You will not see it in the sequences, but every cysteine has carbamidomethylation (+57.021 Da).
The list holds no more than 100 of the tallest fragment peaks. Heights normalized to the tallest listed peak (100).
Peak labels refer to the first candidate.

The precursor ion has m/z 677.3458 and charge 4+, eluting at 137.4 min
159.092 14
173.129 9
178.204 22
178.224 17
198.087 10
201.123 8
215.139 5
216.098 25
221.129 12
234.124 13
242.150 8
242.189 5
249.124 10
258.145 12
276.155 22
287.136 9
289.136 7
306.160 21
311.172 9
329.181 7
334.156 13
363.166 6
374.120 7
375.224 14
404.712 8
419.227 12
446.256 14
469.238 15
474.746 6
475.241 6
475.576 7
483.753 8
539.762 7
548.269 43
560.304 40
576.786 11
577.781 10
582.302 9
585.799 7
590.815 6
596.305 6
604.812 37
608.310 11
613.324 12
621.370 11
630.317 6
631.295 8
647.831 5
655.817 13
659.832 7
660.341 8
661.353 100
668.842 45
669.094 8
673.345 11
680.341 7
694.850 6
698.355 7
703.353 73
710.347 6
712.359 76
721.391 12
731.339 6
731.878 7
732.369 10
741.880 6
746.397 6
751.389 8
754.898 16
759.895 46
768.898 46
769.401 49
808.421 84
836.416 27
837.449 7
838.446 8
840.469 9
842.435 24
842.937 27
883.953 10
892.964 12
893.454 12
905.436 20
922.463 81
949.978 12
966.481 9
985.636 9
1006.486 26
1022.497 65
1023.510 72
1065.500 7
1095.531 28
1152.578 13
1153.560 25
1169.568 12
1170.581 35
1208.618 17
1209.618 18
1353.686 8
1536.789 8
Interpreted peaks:
- 661.353: y6
- 808.421: y7
- 922.463: y8
- 712.359: b12^2+
- 703.353: b12-18^2+
- 1023.510: y9
- 769.401: b13^2+ isotope
- 768.898: b13^2+
- 759.895: b13-18^2+
- 668.842: b11^2+
- 548.269: b9^2+
- 560.304: y5
- 604.812: b10^2+
- 1170.581: y10
- 1095.531: b9
- 842.937: b14^2+ isotope
- 1006.486: y9-17
- 1153.560: y10-17
- 216.098: QS internal
- 842.435: b14^2+
- 276.155: y2
- 905.436: y8-17
- 1209.618: b10 isotope
- 1208.618: b10
- 375.224: y3
- 1152.578: y10-18
- 949.978: b16^2+
- 892.964: b15^2+
- 221.129: FT-28 internal
- 258.145: y2-18
- 419.227: b7^2+
- 621.370: b5
- 576.786: y10-18^2+
- 249.124: FT internal
- 883.953: b15-18^2+
- 198.087: QS-18 internal
- 311.172: LQS-18 internal
- 173.129: SL-28 internal
- 287.136: TNA internal
- 966.481: b8
- 1353.686: p^2+
- 1536.789: b13
- 404.712: y7^2+
- 483.753: b8^2+
- 201.123: SL internal
- 242.150: LQ internal
- 838.446: b7 isotope
- 585.799: y10^2+
- 539.762: b9-17^2+
- 837.449: b7
- 475.576: b12^3+ isotope
- 329.181: LQS internal
- 659.832: b11-18^2+
- 374.120: DEE internal
- 596.305: b10-17^2+
- 363.166: FTN internal
- 475.241: b12^3+
- 474.746: b8-18^2+
- 215.139: LT internal
- 242.189: b2
Likeliest peptide: LKHELTDEELQSLFTNFTNAVEK
Est. probability: 0.99
Other candidates: none found
Modified residues: none
Formula: C120H188N30O41
Theoretical neutral mass: 2705.3548 Da
Mass error: -0.3 ppm
Bonds covered: 16 of 22
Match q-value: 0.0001
Observed mass: 2705.354 Da
Residues whose order the peaks leave open: L1-K2, H3-L5, T6-D7, N19-A20, E22-K23
Likely also present: WFWDLATGTMK, charge 2, m/z 678.33; its peaks: b2 334.156, y6 608.310, y7 721.391, y8 836.416, y9 1022.497, y10 1169.568

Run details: Derived from Macaca mulatta. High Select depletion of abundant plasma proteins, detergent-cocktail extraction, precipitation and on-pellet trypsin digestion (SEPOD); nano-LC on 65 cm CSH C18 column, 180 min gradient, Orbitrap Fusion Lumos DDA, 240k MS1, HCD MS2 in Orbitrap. The sample: material: depleted plasma; health: cortical injury of primary motor cortex; time: 14 days after injury (before second infusion). Proteins were digested with trypsin. Acquisition: HCD on Orbitrap Fusion Lumos.